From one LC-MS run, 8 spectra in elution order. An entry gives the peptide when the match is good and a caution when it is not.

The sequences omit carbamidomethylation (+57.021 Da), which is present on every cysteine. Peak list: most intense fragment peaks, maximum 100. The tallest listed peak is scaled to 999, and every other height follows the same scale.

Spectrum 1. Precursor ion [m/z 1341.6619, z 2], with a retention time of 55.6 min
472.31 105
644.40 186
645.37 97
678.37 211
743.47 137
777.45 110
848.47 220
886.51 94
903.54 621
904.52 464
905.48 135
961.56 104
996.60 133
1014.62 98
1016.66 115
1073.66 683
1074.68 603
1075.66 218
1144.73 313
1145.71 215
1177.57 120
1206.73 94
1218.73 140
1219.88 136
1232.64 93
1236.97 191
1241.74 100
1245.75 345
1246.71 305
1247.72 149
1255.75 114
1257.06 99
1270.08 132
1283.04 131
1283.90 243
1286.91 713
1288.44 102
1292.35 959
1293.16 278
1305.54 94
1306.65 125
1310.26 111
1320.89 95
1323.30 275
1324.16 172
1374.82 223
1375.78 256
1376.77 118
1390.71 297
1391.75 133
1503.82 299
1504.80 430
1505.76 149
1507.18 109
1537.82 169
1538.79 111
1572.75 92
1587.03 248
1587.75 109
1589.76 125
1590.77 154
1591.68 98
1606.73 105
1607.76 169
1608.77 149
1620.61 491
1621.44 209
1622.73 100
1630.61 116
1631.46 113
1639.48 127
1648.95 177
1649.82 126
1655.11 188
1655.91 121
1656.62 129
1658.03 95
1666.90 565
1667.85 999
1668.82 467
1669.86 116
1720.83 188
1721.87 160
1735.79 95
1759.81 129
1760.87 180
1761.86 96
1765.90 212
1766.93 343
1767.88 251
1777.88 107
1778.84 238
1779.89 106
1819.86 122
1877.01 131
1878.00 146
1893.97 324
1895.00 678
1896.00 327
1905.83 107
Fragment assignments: 472.31 [y4]; 644.40 [y6 +GD]; 743.47 [y7 +V]; 903.54 [y8 +C]; 1016.66 [y9 +L]; 1073.66 [y10 +G]; 1144.73 [y11 +A]; 1245.75 [y12 +T]; 1374.82 [y13 +E]; 1503.82 [y14 +E]; 1666.90 [y15 +Y]; 1765.90 [y16 +V]; 1893.97 [y17 +Q]; 1014.62 [b10]; 1177.57 [b11 +Y]; 1306.65 [b12 +E]; 1607.76 [b15 +ETA]; 1777.88 [b17 +GL]; 886.51 [y8-NH3]; 1877.01 [y17-NH3]; 996.60 [b10-H2O]; 1589.76 [b15-H2O]; 1590.77 [b15-NH3]; 1760.87 [b17-NH3]; 645.37 [y6 13C]; 1145.71 [y11 13C]; 1246.71 [y12 13C]; 1591.68 [b15-NH3 13C]; 1608.77 [b15 13C]; 1761.86 [b17-NH3 13C]; 1878.00 [y17-NH3 13C]
Proposed peptide: LEGDSATIQVYEETAGLCVGDVVVR selected as M+2 - high
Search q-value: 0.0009
Species: Chlamydomonas reinhardtii
Residues the ladder does not order: L1-I8, G20-D21, V22-R25

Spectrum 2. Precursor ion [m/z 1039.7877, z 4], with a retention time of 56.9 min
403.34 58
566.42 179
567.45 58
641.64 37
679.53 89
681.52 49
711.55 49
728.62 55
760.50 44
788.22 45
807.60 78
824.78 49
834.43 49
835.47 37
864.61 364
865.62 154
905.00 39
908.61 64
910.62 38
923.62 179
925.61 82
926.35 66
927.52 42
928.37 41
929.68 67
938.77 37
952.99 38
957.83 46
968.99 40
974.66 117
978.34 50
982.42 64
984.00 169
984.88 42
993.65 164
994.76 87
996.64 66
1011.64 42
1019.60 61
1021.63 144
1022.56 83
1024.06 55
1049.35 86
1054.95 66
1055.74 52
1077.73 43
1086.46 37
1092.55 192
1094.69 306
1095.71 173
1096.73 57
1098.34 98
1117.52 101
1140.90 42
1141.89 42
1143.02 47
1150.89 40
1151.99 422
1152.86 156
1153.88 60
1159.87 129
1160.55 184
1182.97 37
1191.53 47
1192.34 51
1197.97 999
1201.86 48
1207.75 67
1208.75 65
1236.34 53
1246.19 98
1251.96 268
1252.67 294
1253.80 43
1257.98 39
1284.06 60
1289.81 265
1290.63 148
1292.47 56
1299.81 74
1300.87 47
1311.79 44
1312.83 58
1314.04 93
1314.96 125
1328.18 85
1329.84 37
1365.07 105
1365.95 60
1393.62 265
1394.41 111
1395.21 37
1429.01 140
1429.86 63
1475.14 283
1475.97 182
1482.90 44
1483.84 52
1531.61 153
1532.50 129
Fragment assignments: 403.34 [y3 +IDR]; 566.42 [y4 +Y]; 679.53 [y5 +I]; 864.61 [y7 +GQ]; 993.65 [y8 +E]; 1094.69 [y9 +T]; 1207.75 [y10 +I]; 1151.99 [y20 2+]; 728.62 [b7]; 938.77 [b9 +PI]; 1299.81 [b12 +LTM(+15.99)]; 1314.96 [b24 2+]; 1117.52 [b31 3+]; 1197.97 [b33 3+ +QI]; 1328.18 [b36 3+ +YID]; 711.55 [b7-NH3]; 984.00 [b27 3+ or y17 2+]; 567.45 [y4 13C]; 865.62 [y7 13C]; 994.76 [y8 13C]; 1300.87 [b12 13C]
Proposed peptide: KGSITQLPILTM(+15.99)PN(+0.98)DDITHPIPDLTGYITEGQIYIDR - medium; KGSITQLPILTM(+15.99)PNDDITHPIPDLTGYITEGQIYIDR selected as M+1 - very low
Either deamidation, or the instrument picked a heavier isotope.
Species: Chlamydomonas reinhardtii

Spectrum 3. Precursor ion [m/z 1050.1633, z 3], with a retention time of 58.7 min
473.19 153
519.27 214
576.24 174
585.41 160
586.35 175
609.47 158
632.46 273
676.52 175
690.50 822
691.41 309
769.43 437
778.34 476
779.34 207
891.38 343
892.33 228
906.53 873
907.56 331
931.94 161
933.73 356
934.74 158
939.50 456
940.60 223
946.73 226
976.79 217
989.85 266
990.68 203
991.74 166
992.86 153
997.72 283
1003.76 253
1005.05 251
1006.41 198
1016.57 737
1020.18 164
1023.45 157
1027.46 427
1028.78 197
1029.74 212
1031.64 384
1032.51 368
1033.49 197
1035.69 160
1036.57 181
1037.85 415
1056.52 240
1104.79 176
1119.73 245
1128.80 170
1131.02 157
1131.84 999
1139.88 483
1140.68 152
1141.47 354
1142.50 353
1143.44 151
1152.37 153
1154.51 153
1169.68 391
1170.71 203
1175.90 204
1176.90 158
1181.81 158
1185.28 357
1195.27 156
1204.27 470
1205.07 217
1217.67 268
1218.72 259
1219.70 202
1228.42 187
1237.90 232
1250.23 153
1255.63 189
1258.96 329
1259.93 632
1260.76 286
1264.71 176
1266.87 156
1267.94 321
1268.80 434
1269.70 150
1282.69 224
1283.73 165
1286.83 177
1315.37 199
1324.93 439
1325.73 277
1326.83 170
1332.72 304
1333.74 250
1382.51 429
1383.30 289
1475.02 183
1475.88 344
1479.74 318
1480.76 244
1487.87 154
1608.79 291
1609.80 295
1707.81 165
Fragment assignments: 519.27 [y5]; 632.46 [y6 +L]; 769.43 [y7 +H]; 939.50 [y9 +GL]; 1217.67 [y11 +YD]; 609.47 [y11 2+]; 1332.72 [y12 +D]; 1479.74 [y13 +F]; 1608.79 [y14 +E]; 1707.81 [y15 +V]; 933.73 [y17 2+ +SA]; 1139.88 [y21 2+]; 1204.27 [y22 2+ +E]; 1267.94 [y23 2+ +Q]; 1324.93 [y24 2+ +I]; 1382.51 [y25 2+ +D]; 1016.57 [y28 3+ +PGE]; 1056.52 [b10]; 1169.68 [b11 +I]; 1282.69 [b12 +I]; 1258.96 [b23 2+]; 1315.37 [b24 2+ +L]; 1036.57 [y10-H2O]; 1264.71 [b12-H2O]; 940.60 [y9 13C]; 1170.71 [b11 13C]; 1218.72 [y11 13C]; 1283.73 [b12 13C]; 1333.74 [y12 13C]; 1480.76 [y13 13C]; 1609.80 [y14 13C]
Proposed peptide: TPGEDIQEADIISAVEFDYDGLHLATGDR selected as M+1 - high
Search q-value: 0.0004
Species: Chlamydomonas reinhardtii
Residues the ladder does not order: P2-E4, A9-D10, S13-A14, Y19-D20, G21-L22, A25-R29

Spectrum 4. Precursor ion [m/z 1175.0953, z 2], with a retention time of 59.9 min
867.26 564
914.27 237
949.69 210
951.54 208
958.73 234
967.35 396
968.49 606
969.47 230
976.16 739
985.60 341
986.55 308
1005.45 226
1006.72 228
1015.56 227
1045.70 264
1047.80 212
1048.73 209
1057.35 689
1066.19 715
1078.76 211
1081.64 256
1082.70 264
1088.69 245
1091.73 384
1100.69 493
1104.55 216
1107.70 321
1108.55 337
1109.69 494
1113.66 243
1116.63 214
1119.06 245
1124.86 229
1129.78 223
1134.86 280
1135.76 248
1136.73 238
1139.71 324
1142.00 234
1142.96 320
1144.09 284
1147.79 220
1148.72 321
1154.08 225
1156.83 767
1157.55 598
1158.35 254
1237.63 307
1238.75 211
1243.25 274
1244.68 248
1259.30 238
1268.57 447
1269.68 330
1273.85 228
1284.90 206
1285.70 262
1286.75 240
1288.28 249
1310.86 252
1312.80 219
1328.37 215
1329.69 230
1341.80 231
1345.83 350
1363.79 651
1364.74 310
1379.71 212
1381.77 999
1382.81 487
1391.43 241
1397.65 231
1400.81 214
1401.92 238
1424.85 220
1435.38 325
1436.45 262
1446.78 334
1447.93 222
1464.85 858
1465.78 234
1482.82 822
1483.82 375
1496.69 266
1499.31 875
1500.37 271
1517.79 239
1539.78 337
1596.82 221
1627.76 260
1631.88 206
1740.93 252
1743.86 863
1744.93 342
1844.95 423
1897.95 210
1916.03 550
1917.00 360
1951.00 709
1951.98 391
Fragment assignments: 968.49 [y10]; 1081.64 [y11 +L]; 1244.68 [y12 +Y]; 1496.69 [y14 +HD]; 1627.76 [y15 +M]; 1740.93 [y16 +I]; 1951.00 [y18 +PI]; 976.16 [y18 2+]; 1268.57 [b11]; 1381.77 [b12 +L]; 1482.82 [b13 +T]; 1539.78 [b14 +G]; 1596.82 [b15 +G]; 1743.86 [b16 +F]; 1844.95 [b17 +T]; 1916.03 [b18 +A]; 1066.19 [b20 2+ +NT]; 1109.69 [b21 2+ +S]; 1897.95 [b18-H2O]; 969.47 [y10 13C]; 1269.68 [b11 13C]; 1382.81 [b12 13C]; 1483.82 [b13 13C]; 1744.93 [b16 13C]; 1917.00 [b18 13C]; 1951.98 [y18 13C]
Proposed peptide: ELGVPIIMHDYLTGGFTANTSL - high
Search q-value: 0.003
Species: Chlamydomonas reinhardtii
Residues the ladder does not order: E1-V4, P5-I6, H9-D10, N19-T20

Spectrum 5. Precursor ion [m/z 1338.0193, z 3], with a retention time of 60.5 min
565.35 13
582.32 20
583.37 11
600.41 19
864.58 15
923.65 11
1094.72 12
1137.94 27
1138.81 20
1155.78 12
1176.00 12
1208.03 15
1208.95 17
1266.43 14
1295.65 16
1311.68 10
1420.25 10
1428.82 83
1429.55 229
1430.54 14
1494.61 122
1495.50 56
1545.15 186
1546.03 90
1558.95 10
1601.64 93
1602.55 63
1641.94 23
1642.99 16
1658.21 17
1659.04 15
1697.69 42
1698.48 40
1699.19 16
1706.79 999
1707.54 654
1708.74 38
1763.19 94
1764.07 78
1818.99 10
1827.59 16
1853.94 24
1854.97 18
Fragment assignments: 1641.94 [y14]; 1853.94 [y16 +PD]; 1429.55 [y25 2+]; 1494.61 [y26 2+ +M]; 1545.15 [y27 2+ +T]; 1601.64 [y28 2+ +L]; 1706.79 [y30 2+ +PI]; 1763.19 [y31 2+ +L]; 582.32 [b6-H2O]; 1642.99 [y14 13C]; 1854.97 [y16 13C]
Proposed peptide: GSITQLPILTMPN(+0.98)DDITHPIPDLTGYITEGQIYIDR - very low; GSITQLPILTMPNDDITHPIPDLTGYITEGQIYIDR selected as M+1 - very low; GSITQLPILTMPNDDITHPIPDLTGYITEGQ(+0.98)IYIDR - very low

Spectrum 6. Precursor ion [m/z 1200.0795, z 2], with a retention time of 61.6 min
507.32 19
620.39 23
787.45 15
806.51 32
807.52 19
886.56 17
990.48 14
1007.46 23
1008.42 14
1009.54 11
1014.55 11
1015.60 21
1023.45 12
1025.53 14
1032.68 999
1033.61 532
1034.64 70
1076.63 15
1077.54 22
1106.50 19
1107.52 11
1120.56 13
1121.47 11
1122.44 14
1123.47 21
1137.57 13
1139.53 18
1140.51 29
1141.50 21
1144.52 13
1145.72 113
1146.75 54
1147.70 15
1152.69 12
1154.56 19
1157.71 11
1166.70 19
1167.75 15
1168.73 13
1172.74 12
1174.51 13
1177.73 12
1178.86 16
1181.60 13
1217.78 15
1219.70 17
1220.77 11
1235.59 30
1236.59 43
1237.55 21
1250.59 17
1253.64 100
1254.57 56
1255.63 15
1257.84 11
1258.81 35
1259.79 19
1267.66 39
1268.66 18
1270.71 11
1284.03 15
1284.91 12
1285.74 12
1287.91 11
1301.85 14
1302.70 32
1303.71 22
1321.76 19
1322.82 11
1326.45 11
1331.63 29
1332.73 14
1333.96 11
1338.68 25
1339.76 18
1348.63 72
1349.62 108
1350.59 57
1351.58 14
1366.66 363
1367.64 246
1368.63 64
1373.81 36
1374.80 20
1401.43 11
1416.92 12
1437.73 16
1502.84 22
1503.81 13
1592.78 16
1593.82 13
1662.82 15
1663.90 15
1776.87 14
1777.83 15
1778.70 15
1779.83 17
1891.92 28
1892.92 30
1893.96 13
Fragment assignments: 620.39 [y5]; 806.51 [y6 +W]; 1032.68 [y8 +PE]; 1145.72 [y9 +I]; 1258.81 [y10 +L]; 1373.81 [y11 +D]; 1502.84 [y12 +E]; 1140.51 [b9]; 1253.64 [b10 +L]; 1366.66 [b11 +I]; 1015.60 [y8-NH3]; 1007.46 [b8-H2O]; 1123.47 [b9-NH3]; 1235.59 [b10-H2O]; 1236.59 [b10-NH3]; 1348.63 [b11-H2O]; 1349.62 [b11-NH3]; 1338.68 [a11]; 807.52 [y6 13C]; 1033.61 [y8 13C]; 1141.50 [b9 13C]; 1146.75 [y9 13C]; 1237.55 [b10-NH3 13C]; 1254.57 [b10 13C]; 1259.79 [y10 13C]; 1350.59 [b11-NH3 13C]; 1367.64 [b11 13C]; 1374.80 [y11 13C]; 1503.81 [y12 13C]
Proposed peptide: VFIM(+15.99)DNCEDLIPEWLNFVK selected as M+1 - high
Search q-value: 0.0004
Species: Chlamydomonas reinhardtii
Residues the ladder does not order: V1-C7, P12-E13, L15-K19

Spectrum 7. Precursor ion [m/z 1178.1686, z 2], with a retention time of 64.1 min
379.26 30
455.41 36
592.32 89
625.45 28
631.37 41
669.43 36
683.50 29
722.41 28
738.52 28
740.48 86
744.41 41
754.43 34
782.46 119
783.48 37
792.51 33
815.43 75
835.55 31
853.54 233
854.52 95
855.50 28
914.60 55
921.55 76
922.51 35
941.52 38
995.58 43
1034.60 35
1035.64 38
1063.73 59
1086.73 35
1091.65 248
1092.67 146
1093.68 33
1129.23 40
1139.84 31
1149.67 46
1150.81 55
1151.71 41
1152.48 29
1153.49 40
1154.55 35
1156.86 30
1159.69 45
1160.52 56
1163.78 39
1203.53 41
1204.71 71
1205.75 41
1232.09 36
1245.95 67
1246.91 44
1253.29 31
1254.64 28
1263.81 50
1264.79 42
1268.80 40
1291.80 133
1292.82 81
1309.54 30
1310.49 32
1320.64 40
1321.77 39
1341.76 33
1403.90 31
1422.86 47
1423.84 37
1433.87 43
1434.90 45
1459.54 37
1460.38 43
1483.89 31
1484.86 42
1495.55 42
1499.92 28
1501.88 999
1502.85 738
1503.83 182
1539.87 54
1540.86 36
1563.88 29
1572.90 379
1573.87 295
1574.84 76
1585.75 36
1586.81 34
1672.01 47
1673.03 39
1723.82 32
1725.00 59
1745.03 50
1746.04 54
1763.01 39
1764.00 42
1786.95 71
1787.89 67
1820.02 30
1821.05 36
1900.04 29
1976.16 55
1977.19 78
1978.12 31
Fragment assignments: 379.26 [y3 +MTK]; 592.32 [y6 +GGV]; 792.51 [y8 +TV]; 921.55 [y9 +E]; 1034.60 [y10 +I]; 1091.65 [y11 +G]; 1204.71 [y12 +L]; 1291.80 [y13 +S]; 1501.88 [y15 +PL]; 1572.90 [y16 +A]; 1672.01 [y17 +V]; 1786.95 [y18 +D]; 1900.04 [y19 +L]; 455.41 [b4]; 683.50 [b6 +LD]; 782.46 [b7 +V]; 853.54 [b8 +A]; 1063.73 [b10 +PL]; 1150.81 [b11 +S]; 1263.81 [b12 +L]; 1433.87 [b14 +GI]; 1763.01 [b17 +ETV]; 1820.02 [b18 +G]; 1976.16 [b20 +GV]; 1483.89 [y15-H2O]; 1484.86 [y15-NH3]; 835.55 [b8-H2O]; 1745.03 [b17-H2O]; 754.43 [a7]; 1035.64 [a10]; 783.48 [b7 13C]; 854.52 [b8 13C]; 1092.67 [y11 13C]; 1151.71 [b11 13C]; 1205.75 [y12 13C]; 1264.79 [b12 13C]; 1292.82 [y13 13C]; 1434.90 [b14 13C]; 1502.85 [y15 13C]; 1573.87 [y16 13C]; 1673.03 [y17 13C]; 1746.04 [b17-H2O 13C]; 1764.00 [b17 13C]; 1787.89 [y18 13C]; 1821.05 [b18 13C]; 1977.19 [b20 13C]
Proposed peptide: DILLLDVAPLSLGIETVGGVMTK selected as M+1 - high
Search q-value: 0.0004
Species: Chlamydomonas reinhardtii
Residues the ladder does not order: D1-L4, P9-L10, T16-V17, G19-V20, M21-K23

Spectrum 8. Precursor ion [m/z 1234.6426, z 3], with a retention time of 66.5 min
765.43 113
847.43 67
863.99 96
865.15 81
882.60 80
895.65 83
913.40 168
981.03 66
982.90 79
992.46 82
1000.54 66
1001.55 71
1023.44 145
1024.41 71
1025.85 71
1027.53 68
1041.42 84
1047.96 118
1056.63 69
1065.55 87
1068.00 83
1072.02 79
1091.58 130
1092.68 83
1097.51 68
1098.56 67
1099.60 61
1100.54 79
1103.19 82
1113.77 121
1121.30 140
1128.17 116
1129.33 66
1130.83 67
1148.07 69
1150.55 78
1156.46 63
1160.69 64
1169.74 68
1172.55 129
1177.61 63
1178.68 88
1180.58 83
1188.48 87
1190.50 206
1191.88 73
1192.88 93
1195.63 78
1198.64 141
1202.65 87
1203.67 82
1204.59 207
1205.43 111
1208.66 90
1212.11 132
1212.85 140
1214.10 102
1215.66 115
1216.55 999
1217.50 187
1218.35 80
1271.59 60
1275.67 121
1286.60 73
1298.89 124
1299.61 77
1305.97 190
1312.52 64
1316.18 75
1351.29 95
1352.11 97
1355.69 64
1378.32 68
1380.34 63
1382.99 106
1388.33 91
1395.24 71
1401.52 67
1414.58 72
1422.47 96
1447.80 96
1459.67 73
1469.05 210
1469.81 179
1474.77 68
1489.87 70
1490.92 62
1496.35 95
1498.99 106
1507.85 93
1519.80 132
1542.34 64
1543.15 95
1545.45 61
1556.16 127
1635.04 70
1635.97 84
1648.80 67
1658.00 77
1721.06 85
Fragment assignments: 765.43 [y6]; 992.46 [y8 +QV]; 1091.58 [y9 +V]; 1204.59 [y10 +I]; 1275.67 [y11 +A]; 1489.87 [y13 +TL]; 1351.29 [y26 2+]; 913.40 [b10]; 1000.54 [b11 +S]; 1097.51 [b12 +P]; 1214.10 [b26 2+]; 1305.97 [b28 2+ +AI]; 1469.05 [b31 2+ +VQV]; 1542.34 [b32 2+ +F]; 847.43 [y7-NH3]; 1216.55 [y23-H2O 2+]; 1148.07 [b25-H2O 2+]; 1092.68 [y9 13C]; 1205.43 [y10 13C]; 1490.92 [y13 13C]
Proposed peptide: EGSVTIVGAVSPPGGDFSDPVTAATLAIVQVFWGLDK selected as M+1 - fairly high
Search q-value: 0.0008
Species: Chlamydomonas reinhardtii
Residues the ladder does not order: E1-V10, P13-A24, T25-L26, Q30-V31, W33-K37

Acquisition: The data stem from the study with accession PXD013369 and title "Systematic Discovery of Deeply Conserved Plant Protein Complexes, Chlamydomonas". Sample origin: Chlamydomonas reinhardtii. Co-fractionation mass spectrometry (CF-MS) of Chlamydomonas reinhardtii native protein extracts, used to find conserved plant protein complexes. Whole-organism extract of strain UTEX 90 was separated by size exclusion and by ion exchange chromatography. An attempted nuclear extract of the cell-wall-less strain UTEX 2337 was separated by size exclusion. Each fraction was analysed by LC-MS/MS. Sample details: run type: fraction series; material: whole cells; fraction: 50. The peptides come from proteins digested with trypsin. MS/MS fragmentation: CID. Fragment masses are of low resolution, good to about 0.5 m/z.